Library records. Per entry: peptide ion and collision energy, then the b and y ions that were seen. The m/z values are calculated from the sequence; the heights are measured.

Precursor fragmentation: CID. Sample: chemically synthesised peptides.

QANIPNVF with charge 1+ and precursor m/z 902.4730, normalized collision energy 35
314.146	4	b3+
427.230	16	b4+
476.250	100	y4+
524.283	1	b5+
589.334	7	y5+
638.326	3	b6+
703.377	14	y6+
737.394	45	b7+

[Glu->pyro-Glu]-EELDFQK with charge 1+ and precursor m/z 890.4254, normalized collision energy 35
275.171	5	y2+
354.166	17	b3+
422.240	50	y3+
469.193	100	b4+
537.267	14	y4+
616.261	22	b5+
650.351	25	y5+
744.320	6	b6+

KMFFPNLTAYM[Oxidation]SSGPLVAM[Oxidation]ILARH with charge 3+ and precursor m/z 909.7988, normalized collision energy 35
312.178	6	y2+
383.215	11	y3+
407.211	9	b3+
414.231	3	y7++
496.299	9	y4+
525.776	9	b9++
554.280	23	b4+
568.834	17	y10++
597.345	11	y11++
607.307	6	b10++
609.383	11	y5+
640.861	11	y12++
651.332	6	b5+
680.825	11	b11++
684.377	9	y13++
724.341	6	b12++
756.419	11	y6+
757.895	11	y14++
765.375	6	b6+
767.857	9	b13++
796.368	14	b14++
827.456	40	y7+
839.426	17	y15++
844.894	14	b15++
874.945	20	y16++
878.459	31	b7+
901.436	6	b16++
925.469	9	y17++
926.524	11	y8+
950.970	9	b17++
979.507	11	b8+
982.011	14	y18++
986.489	9	b18++
1039.032	9	y19++
1039.608	9	y9+
1050.544	11	b9+
1060.007	6	b19++
1087.558	100	y20++
1116.549	6	b20++
1136.661	20	y10+
1161.093	17	y21++
1173.091	6	b21++
1193.682	14	y11+
1208.609	6	b22++
1213.607	11	b10+
1234.627	40	y22++
1280.714	6	y12+
1286.660	60	b23++
1300.147	43	y23++
1360.643	3	b11+
1367.746	9	y13+
1447.675	3	b12+
1534.707	6	b13+
1591.728	9	b14+

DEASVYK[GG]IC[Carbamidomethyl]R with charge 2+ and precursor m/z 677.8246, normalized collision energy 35
245.077	14	b2+
316.114	13	b3+
335.150	21	y2+
403.146	7	b4+
427.221	7	y5++
448.234	29	y3+
476.755	4	y6++
502.214	4	b5+
520.271	11	y7++
555.790	33	y8++
620.311	21	y9++
665.278	4	b6+
690.372	37	y4+
853.435	100	y5+
907.416	9	b7+
952.503	21	y6+
1020.500	10	b8+
1039.535	22	y7+
1110.572	6	y8+
1180.530	6	b9+

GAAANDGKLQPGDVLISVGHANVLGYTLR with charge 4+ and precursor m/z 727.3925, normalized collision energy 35
271.140	3	b4+
361.713	3	y6++
385.183	2	b5+
389.251	1	y3+
399.709	3	b9++
463.738	16	b10++
468.269	1	y8++
500.210	3	b6+
503.788	2	y9++
512.265	2	b11++
540.775	1	b12++
552.314	8	y4+
557.231	2	b7+
571.333	2	y16+++
572.317	6	y10++
598.289	6	b13++
600.828	7	y11++
609.336	27	y5+
628.683	3	y18+++
634.334	3	b20+++
647.823	17	b14++
650.362	13	y12++
658.013	3	b21+++
661.034	96	y19+++
685.326	7	b8+
693.878	32	y13++
696.027	22	b22+++
703.720	3	y20+++
704.365	21	b15++
722.420	6	y6+
741.415	3	y21+++
750.420	47	y14++
760.907	3	b16++
766.745	11	b24+++
784.113	4	y22+++
785.752	4	b25+++
798.410	10	b9+
803.120	20	y23+++
804.423	8	b17++
806.962	42	y15++
821.488	4	y7+
840.106	2	b26+++
841.462	19	y24+++
853.957	3	b18++
856.496	6	y16++
873.789	6	b27+++
879.477	74	y25+++
882.468	12	b19++
903.156	47	y26+++
911.484	4	b28+++
914.010	6	y17++
926.469	30	b10+
935.531	4	y8+
942.521	9	y18++
950.997	3	b20++
986.516	3	b21++
991.047	100	y19++
1006.568	3	y9+
1043.537	17	b22++
1080.543	1	b12+
1093.072	20	b23++
1111.618	2	y21++
1178.124	2	b25++

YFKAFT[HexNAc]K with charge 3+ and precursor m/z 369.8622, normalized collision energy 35
147.113	9	y1+
220.121	2	b3++
226.124	3	y2++
255.639	4	b4++
311.139	23	b2+
329.173	4	b5++
335.176	3	y4++
399.224	46	y5++
439.234	3	b3+
472.758	100	y6++
481.237	2	b6++
510.271	2	b4+
598.308	2	y3+
669.345	2	y4+

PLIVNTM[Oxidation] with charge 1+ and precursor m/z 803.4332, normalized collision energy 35
267.101	24	y2+
324.228	52	b3+
381.144	49	y3+
423.297	60	b4+
480.212	70	y4+
537.340	78	b5+
593.296	54	y5+
638.387	100	b6+
706.380	3	y6+

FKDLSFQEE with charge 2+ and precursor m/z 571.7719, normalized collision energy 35
276.171	27	b2+
277.103	19	y2+
296.160	2	b5++
369.695	2	b6++
391.198	8	b3+
405.162	30	y3+
433.724	5	b7++
498.238	29	y8++
504.282	100	b4+
552.230	45	y4+
591.314	39	b5+
639.262	75	y5+
738.382	51	b6+
752.346	10	y6+
866.441	72	b7+
867.373	49	y7+
995.483	55	b8+

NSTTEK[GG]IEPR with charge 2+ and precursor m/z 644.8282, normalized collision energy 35
202.082	5	b2+
272.172	100	y2+
303.130	3	b3+
378.722	1	y5++
388.183	2	b6++
401.214	55	y3+
404.178	1	b4+
443.243	7	y6++
444.725	2	b7++
493.767	7	y7++
509.246	3	b8++
514.298	32	y4+
533.220	6	b5+
544.291	46	y8++
557.772	3	b9++
587.807	49	y9++
756.436	34	y5+
775.358	13	b6+
885.479	24	y6+
888.442	35	b7+
986.527	38	y7+
1017.485	54	b8+
1087.574	15	y8+
1114.537	2	b9+

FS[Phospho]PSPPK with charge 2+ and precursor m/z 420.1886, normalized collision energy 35
147.113	5	y1+
244.166	6	y2+
263.155	7	y5++
315.074	67	b2+
341.218	44	y3+
412.127	14	b3+
428.250	3	y4+
499.159	11	b4+
525.303	100	y5+
596.212	6	b5+
692.302	9	y6+
693.264	5	b6+

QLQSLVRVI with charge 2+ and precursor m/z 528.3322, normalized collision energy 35
231.170	5	y2+
242.150	4	b2+
300.216	1	y5++
343.732	2	y6++
370.208	6	b3+
387.271	37	y3+
407.761	5	y7++
413.251	12	b7++
457.241	6	b4+
462.785	100	b8++
464.303	7	y8++
486.340	40	y4+
570.325	5	b5+
599.424	8	y5+
669.393	7	b6+
686.456	24	y6+
814.515	17	y7+
825.494	7	b7+
924.562	12	b8+

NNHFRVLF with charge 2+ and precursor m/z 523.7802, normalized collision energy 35
166.086	3	y1+
229.093	6	b2+
279.170	7	y2+
335.164	8	b5++
341.208	2	y5++
366.152	11	b3+
384.699	44	b6++
409.737	100	y6++
441.241	99	b7++
466.759	20	y7++
513.220	12	b4+
534.340	17	y4+
669.322	7	b5+
681.408	43	y5+
768.390	15	b6+
818.467	31	y6+
881.474	5	b7+
932.510	1	y7+

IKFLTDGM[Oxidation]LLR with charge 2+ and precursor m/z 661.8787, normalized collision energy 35
242.186	15	b2+
288.203	3	y2+
389.255	17	b3+
401.287	4	y3+
467.755	2	y8++
502.339	8	b4+
518.281	4	b9++
541.289	7	y9++
548.323	3	y4+
603.386	9	b5+
605.344	61	y5+
718.413	24	b6+
720.371	21	y6+
775.435	1	b7+
821.419	51	y7+
922.470	2	b8+
934.503	37	y8+
1035.554	4	b9+
1081.571	100	y9+
1148.638	11	b10+

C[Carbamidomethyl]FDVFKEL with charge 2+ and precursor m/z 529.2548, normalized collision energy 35
261.145	9	y2+
308.106	38	b2+
375.705	2	y6++
389.239	38	y3+
399.186	5	b6++
423.133	59	b3+
449.239	11	y7++
463.707	68	b7++
522.202	17	b4+
536.308	36	y4+
635.376	30	y5+
669.270	41	b5+
750.403	100	y6+
797.365	21	b6+
897.472	5	y7+
926.408	42	b7+